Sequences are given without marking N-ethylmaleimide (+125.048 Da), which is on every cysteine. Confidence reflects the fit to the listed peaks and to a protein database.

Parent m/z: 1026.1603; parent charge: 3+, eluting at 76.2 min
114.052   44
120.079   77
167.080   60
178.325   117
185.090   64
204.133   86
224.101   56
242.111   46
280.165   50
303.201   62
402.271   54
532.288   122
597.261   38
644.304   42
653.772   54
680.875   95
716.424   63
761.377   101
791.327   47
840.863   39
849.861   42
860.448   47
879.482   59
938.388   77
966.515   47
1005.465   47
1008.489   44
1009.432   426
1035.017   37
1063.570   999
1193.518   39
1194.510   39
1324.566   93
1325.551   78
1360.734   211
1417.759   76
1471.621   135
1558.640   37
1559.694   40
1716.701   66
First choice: SASYASSHFAPSMFSTGPSLPSYGASVVVGK
Match confidence: almost certain
Chemical formula: C138H206N34O44S | Theoretical neutral mass: 3075.4648 Da | Share of listed intensity explained: 82% | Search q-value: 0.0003
Matched peaks: 120.079 is imm F; 167.080 is internal PS-H2O; 185.090 is internal PS; 204.133 is y2; 224.101 is internal GPS-H2O; 242.111 is internal GPS; 303.201 is y3; 402.271 is y4; 532.288 is y11 2+; 597.261 is b12 2+; 653.772 is b13-H2O 2+; 680.875 is y14 2+; 716.424 is y8; 791.327 is b8; 849.861 is b17-H2O 2+; 879.482 is y9; 938.388 is b9; 966.515 is y10; 1009.432 is b10; 1063.570 is y11; 1193.518 is b12; 1324.566 is b13; 1360.734 is y14; 1417.759 is y15; 1471.621 is b14; 1558.640 is b15; 1716.701 is b17

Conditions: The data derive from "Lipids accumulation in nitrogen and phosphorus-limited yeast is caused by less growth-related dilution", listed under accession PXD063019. Organisms in this study: Yarrowia lipolytica and Rhodotorula toruloides. The sample: strain: IFO0880; material: cells; method: label-free data-dependent acquisition, Orbitrap Fusion Lumos. The digesting enzyme was trypsin. The method of fragmentation was HCD.